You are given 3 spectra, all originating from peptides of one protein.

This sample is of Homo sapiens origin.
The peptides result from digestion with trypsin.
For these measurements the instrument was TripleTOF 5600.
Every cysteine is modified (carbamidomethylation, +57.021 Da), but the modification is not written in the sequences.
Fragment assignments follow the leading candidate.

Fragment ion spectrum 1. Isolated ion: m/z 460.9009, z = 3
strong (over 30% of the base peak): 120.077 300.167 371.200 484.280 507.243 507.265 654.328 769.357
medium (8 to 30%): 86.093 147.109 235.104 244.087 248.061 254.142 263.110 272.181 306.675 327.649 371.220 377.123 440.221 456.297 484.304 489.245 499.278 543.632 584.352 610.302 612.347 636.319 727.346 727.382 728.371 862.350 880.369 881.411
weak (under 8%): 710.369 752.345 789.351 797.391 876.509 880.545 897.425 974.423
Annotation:
b2 300.17
y4-H2O 489.25
y4 507.27
b5 612.35
y5-H2O 636.32
y5 654.33
b6 727.38
y6 769.36
y7-NH3 880.37
y7 897.43
Putative peptide: LWALQDFSCLK (very strong)

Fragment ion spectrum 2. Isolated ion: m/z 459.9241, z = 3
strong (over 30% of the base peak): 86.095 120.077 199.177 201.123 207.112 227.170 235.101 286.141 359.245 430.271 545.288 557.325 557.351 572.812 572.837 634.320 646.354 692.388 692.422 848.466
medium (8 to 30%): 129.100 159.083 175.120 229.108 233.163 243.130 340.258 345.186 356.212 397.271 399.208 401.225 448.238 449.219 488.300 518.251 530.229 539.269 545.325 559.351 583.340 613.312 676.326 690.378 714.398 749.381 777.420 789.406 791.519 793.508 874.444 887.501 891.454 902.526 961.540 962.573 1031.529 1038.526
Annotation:
imm L/I 86.10
y1 175.12
b3 340.26
y3 359.25
y6 646.35
y9 891.45
y10 1038.53
Putative peptide: LLLFSSATDAAIR (very strong)

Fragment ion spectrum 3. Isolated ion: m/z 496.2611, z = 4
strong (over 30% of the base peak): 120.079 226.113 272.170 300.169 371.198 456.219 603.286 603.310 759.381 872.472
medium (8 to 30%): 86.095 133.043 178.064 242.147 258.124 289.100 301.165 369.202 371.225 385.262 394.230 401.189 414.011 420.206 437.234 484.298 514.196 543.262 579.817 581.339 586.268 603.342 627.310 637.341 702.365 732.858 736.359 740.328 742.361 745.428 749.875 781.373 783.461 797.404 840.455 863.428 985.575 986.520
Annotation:
imm L/I 86.10
imm F 120.08
imm C(cam) 133.04
internal QL 242.15
internal WA 258.12
b2 300.17
y3 369.20
y7-H2O++ 371.20
b4 484.30
b5 581.34
y5-NH3 586.27
y5 603.31
y6 702.37
y7-NH3 742.36
y13++ 749.88
y7 759.38
y14-H2O++ 797.40
y8 872.47
y9 985.58
Putative peptide: LWALPQCQLLGVFSGHR (very strong)

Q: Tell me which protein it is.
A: Transducin beta-like protein 3 (TBL3, Q12788).

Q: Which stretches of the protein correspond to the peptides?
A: LLLFSSATDAAIR (166-178), LWALPQCQLLGVFSGHR (505-521), LWALQDFSCLK (547-557).

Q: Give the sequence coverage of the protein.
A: In residues: 41 of 808, or 5%.